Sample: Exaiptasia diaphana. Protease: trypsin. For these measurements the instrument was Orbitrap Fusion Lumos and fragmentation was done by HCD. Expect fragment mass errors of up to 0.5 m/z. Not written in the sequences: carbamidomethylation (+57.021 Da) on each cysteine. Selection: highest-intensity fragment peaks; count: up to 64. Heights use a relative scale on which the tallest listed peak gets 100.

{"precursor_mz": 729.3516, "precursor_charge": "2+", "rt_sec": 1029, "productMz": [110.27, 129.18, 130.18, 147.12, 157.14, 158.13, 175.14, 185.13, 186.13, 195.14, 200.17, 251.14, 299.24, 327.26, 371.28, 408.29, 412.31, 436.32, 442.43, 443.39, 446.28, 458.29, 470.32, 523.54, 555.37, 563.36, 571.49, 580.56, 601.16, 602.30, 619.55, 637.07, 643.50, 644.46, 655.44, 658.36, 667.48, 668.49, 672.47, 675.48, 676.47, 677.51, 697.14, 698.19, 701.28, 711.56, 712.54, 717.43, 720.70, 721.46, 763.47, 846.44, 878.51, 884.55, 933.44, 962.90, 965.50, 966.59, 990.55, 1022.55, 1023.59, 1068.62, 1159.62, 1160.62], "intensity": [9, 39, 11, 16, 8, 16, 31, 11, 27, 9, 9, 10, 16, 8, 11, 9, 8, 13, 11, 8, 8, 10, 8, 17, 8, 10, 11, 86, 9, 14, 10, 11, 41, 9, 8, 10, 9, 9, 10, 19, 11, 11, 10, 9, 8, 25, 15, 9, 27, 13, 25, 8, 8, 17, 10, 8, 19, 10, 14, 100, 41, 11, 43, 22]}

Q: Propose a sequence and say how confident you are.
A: NALHGSDSITSAER (0.99)

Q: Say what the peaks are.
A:
ion	m/z
y1+	175.14
y6+	676.47
y7+	763.47
y9+	965.50
y10+	1022.55
y11+	1159.62
y11++	580.56
y12++	637.07
y13++	672.47
b2+	186.13
b3+	299.24
b4+	436.32
y1-H2O+	157.14
a4+	408.29
a2+ or y1-NH3+	158.13
y5+ or b6-NH3+	563.36
p-H2O++	720.70
immonium H	110.27
y9+ M+1	966.59
y10+ M+1	1023.59
y11+ M+1	1160.62

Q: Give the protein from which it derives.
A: Nucleoside diphosphate kinase homolog 5 (A0A913WTJ3), residues 129 to 142.

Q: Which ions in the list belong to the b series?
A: b2, b3 and b4.

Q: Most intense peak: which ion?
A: The signal at m/z 1022.55 is annotated y10+: the last 10 residues (GSDSITSAER), charge 1+.

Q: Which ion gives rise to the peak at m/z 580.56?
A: The signal at m/z 580.56 is annotated y11++: the last 11 residues (HGSDSITSAER), charge 2+.